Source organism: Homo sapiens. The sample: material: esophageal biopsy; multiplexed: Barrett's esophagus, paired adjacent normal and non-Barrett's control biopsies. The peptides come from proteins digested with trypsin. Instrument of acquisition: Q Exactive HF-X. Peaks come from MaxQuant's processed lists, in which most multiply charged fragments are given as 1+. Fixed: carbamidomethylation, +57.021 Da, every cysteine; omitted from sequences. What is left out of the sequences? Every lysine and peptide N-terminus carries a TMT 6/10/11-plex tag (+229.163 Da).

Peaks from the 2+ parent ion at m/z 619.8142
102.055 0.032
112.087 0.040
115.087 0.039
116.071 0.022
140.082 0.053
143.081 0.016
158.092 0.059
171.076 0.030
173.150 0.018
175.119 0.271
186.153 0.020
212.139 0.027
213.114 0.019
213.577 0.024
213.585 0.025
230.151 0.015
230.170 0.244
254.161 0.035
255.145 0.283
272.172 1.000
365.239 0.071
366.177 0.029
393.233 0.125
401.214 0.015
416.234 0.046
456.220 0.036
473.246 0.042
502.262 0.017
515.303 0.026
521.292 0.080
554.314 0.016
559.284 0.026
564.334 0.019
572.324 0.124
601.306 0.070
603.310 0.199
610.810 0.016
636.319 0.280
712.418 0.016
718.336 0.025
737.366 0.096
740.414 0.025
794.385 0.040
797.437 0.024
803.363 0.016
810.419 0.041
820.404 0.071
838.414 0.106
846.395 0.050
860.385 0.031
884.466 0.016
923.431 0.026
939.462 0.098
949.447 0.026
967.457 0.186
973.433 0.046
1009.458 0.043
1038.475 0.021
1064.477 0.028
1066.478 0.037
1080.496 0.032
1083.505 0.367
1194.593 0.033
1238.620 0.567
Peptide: YQDTTEPR
P(correct): 0.99
Modifications: only the fixed ones | Molecular formula: C50[13C]4H84N13[15N]O19 | Precursor error: -0.3 ppm | Intensity explained: 72% | Backbone bonds with an ion: 7 of 7 | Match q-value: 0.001
Fragment matches:
102.055 0.032 Imm-E
112.087 0.040 Imm-R-NH3
115.087 0.039 unassigned
116.071 0.022 unassigned
140.082 0.053 unassigned
143.081 0.016 unassigned
158.092 0.059 y1-NH3
171.076 0.030 unassigned
173.150 0.018 unassigned
175.119 0.271 y1
186.153 0.020 unassigned
212.139 0.027 unassigned
213.114 0.019 unassigned
213.577 0.024 unassigned
213.585 0.025 unassigned
230.151 0.015 unassigned
230.170 0.244 cleaved tag
254.161 0.035 y2-H2O
255.145 0.283 y2-NH3
272.172 1.000 y2
365.239 0.071 a1
366.177 0.029 unassigned
393.233 0.125 b1
401.214 0.015 y3
416.234 0.046 unassigned
456.220 0.036 unassigned
473.246 0.042 unassigned
502.262 0.017 y4
515.303 0.026 unassigned
521.292 0.080 b2
554.314 0.016 unassigned
559.284 0.026 unassigned
564.334 0.019 unassigned
572.324 0.124 unassigned
601.306 0.070 unassigned
603.310 0.199 y5
610.810 0.016 precursor-H2O²⁺
636.319 0.280 b3
712.418 0.016 unassigned
718.336 0.025 y6
737.366 0.096 b4
740.414 0.025 unassigned
794.385 0.040 unassigned
797.437 0.024 unassigned
803.363 0.016 unassigned
810.419 0.041 a5
820.404 0.071 b5-H2O
838.414 0.106 b5
846.395 0.050 y7
860.385 0.031 unassigned
884.466 0.016 unassigned
923.431 0.026 unassigned
939.462 0.098 a6
949.447 0.026 b6-H2O
967.457 0.186 b6
973.433 0.046 unassigned
1009.458 0.043 unassigned
1038.475 0.021 unassigned
1064.477 0.028 unassigned
1066.478 0.037 unassigned
1080.496 0.032 unassigned
1083.505 0.367 unassigned
1194.593 0.033 unassigned
1238.620 0.567 precursor